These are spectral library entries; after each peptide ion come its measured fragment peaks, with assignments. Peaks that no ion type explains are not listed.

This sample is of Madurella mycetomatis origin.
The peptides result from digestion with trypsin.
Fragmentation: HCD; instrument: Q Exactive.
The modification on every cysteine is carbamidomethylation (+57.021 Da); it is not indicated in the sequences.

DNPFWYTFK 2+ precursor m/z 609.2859
147.112 538 y1
159.092 999 immonium W
202.083 259 a2
213.050 289 b2-NH3
230.077 734 b2
294.181 685 y2
310.103 329 b3-NH3
395.228 986 y3
431.205 378 internal PFW
558.292 728 y4
744.373 760 y5
891.434 713 y6
Chance of being right: 99%